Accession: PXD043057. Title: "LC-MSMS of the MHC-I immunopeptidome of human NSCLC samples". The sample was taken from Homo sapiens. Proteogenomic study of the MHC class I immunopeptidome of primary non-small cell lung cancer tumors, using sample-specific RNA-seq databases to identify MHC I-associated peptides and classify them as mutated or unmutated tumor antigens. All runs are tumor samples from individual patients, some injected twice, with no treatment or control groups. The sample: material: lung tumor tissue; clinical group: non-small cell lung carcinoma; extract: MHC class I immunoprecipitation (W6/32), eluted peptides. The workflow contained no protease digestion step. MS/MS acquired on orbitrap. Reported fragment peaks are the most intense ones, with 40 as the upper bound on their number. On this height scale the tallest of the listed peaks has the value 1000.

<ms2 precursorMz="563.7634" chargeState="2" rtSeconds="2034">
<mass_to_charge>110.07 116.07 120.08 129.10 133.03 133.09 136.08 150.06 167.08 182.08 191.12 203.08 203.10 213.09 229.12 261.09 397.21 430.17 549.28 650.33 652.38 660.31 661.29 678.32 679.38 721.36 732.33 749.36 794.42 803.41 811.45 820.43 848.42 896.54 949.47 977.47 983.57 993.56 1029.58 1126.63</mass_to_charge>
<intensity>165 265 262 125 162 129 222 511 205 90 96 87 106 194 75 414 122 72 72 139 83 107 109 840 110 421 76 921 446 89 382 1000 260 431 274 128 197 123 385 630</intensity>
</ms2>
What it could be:
1. RYQTEAVEM [0.99]
Mods: none | Precursor error: -0.2 ppm | Share of listed intensity explained: 52% | Bond coverage: 5 of 8 | Precursor neutral mass: 1125.512 Da
Fragment assignments:
imm. Y	136.08
y1	150.06
y2-18	261.09
b4	549.28
a5	650.33
b5-18	660.31
b5-17	661.29
b5	678.32
a6	721.36
b6-17	732.33
b6	749.36
a7	820.43
b7	848.42
a8	949.47
b8	977.47